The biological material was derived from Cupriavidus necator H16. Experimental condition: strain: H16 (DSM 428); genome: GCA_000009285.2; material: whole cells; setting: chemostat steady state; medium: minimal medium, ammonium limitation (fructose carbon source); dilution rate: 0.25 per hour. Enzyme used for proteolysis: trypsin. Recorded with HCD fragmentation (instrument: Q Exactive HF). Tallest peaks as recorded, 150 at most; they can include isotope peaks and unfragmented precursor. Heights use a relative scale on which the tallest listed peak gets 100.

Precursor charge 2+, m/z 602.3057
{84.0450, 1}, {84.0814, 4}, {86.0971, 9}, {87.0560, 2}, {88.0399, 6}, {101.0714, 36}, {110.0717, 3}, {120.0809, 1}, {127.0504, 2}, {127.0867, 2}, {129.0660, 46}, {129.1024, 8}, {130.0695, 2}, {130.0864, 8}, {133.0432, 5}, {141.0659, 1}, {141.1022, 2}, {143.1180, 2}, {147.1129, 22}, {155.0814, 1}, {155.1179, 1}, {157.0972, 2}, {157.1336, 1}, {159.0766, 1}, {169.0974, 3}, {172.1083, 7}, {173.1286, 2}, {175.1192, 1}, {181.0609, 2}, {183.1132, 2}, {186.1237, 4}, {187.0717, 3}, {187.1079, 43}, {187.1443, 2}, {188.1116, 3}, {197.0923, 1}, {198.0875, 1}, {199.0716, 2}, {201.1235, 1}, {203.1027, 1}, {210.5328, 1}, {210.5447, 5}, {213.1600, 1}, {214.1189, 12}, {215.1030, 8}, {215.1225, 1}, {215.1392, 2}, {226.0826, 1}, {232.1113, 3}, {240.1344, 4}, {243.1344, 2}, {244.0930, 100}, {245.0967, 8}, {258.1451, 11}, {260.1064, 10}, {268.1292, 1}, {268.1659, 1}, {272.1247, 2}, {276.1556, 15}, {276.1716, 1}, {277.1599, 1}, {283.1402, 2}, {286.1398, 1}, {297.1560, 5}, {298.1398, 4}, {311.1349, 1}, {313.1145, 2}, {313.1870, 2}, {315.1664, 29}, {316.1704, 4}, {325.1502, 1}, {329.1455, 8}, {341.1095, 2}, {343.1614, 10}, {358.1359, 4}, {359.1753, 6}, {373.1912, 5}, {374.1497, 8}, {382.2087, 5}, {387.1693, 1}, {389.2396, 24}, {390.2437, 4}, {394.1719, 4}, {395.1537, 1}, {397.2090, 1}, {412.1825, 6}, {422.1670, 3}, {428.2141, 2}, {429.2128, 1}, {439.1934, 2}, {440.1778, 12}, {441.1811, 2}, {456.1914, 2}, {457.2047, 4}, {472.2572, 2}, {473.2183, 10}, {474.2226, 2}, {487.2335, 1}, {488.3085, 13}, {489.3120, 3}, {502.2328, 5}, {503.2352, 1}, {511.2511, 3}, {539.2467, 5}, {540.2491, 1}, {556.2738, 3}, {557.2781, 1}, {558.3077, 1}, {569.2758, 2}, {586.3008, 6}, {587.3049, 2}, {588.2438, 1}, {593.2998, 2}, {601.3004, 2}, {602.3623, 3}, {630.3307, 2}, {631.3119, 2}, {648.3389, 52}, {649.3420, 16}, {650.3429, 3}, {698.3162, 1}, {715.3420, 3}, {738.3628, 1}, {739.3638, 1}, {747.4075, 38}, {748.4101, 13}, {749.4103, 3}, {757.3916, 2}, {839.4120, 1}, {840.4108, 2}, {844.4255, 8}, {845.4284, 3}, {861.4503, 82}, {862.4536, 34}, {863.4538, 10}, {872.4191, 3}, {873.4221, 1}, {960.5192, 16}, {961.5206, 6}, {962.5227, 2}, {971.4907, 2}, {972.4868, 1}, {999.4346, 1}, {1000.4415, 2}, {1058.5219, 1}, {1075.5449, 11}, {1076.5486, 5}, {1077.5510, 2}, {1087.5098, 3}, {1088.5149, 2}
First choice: GADVNVC(+57.02)VLEK, probability 0.99
Modified residues: carbamidomethylation on C7; Formula: C50H86N14O18S; Theoretical neutral mass: 1202.5965 Da; Mass error: +0.3 ppm; Matched intensity: 86%; Backbone bonds with an ion: 9 of 10; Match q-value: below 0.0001; Organism: Cupriavidus necator; Neutral mass: 1202.597 Da; Order not fixed by the main ion series: G1-A2
Peak annotations:
- b3, 244.09
- y7, 861.45
- y5, 648.34
- b2, 129.07
- DV-CO internal, 187.11
- y6, 747.41
- a2, 101.07
- y7 13C, 862.45
- a4, 315.17
- y3, 389.24
- y1, 147.11
- y8, 960.52
- y5 13C, 649.34
- y2, 276.16
- y4, 488.31
- y6 13C, 748.41
- VN internal, 214.12
- b5-NH3, 440.18
- y2-H2O, 258.15
- y9, 1075.54
- VNVC(+57.02) internal, 473.22
- VC(+57.02) internal, 260.11
- b4, 343.16
- y7 13C2, 863.45
- immonium L/I, 86.10
- DV internal, 215.10
- NVC(+57.02) internal, 374.15
- y1-NH3, 130.09
- b3 13C, 245.10
- y1-H2O, 129.10
- DVN internal, 329.15
- y7-NH3, 844.43
- y8 13C, 961.52
- immonium D, 88.04
- VC(+57.02)V internal, 359.18
- C(+57.02)VL internal, 373.19
- y9 13C, 1076.55
- C(+57.02)VLE internal, 502.23
- immonium C(cam), 133.04
- b6-NH3, 539.25
- immonium K-NH3, 84.08
- VN-CO internal, 186.12
- b5, 457.20
- y3 13C, 390.24
- a4 13C, 316.17
- AD internal, 187.07
- b6, 556.27
- DV-CO internal 13C, 188.11
- y5 13C2, 650.34
- y7-NH3 13C, 845.43
- y4 13C, 489.31
- y6 13C2, 749.41
- VC(+57.02)-CO internal, 232.11
- y5-NH3, 631.31
- DVNV internal, 428.21
- VC(+57.02)VL internal, 472.26
- y9 13C2, 1077.55
- immonium N, 87.06
- y8 13C2, 962.52
- b5-NH3 13C, 441.18
- VNV internal, 313.19
- VNVC(+57.02) internal 13C, 474.22
- b2 13C, 130.07
- LE internal, 243.13
- precursor-H2O 2+, 593.30
- y5-H2O, 630.33
- LE-CO internal, 215.14
- b5-H2O, 439.19
- b4-H2O, 325.15
- ADV internal, 286.14
- b6-NH3 13C, 540.25
- b6 13C, 557.28
- immonium E-H2O, 84.05
- C(+57.02)VLE internal 13C, 503.24
- y2 13C, 277.16
- b3-H2O, 226.08
- VN internal 13C, 215.12
- AD-CO internal, 159.08
- y9-NH3, 1058.52
- VL internal, 213.16
- a5, 429.21